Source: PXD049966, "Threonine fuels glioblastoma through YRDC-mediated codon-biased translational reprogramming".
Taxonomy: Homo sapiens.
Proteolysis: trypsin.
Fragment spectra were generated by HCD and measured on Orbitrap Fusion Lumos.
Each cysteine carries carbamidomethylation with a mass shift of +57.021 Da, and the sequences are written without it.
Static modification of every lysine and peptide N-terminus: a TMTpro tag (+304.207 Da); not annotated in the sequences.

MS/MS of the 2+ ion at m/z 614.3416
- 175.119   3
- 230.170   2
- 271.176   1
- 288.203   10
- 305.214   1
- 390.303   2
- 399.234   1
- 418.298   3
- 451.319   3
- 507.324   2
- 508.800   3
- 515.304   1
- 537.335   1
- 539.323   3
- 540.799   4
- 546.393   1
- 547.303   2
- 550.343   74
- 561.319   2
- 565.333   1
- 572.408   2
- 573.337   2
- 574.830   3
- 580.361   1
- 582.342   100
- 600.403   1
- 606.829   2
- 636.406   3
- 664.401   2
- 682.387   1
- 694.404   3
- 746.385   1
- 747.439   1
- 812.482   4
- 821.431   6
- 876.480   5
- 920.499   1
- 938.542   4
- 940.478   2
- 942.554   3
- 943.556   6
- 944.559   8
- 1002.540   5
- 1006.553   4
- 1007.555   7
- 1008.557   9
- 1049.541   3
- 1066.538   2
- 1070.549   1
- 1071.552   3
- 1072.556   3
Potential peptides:
1. LM[Oxidation]VM[Oxidation]EIR, 90%
PTMs: oxidation on M2 and oxidation on M4
Formula: C46[13C]7H95N11[15N]2O15S2
Intensity explained: 44%
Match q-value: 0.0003
Protein's organism: Homo sapiens
Observed mass: 1226.669 Da
Assignments: 175.119 (y1), 271.176 (y2-NH3), 288.203 (y2), 305.214 (cleaved tag), 390.303 (a1), 399.234 (y3-H2O), 418.298 (b1), 537.335 (a2), 565.333 (b2), 582.342 (precursor-CH4SO^2+), 600.403 (b3-CH4SO), 636.406 (a3), 664.401 (b3), 746.385 (y6-CH4SO), 747.439 (b4-CH4SO), 876.480 (b5-CH4SO), 940.478 (b5)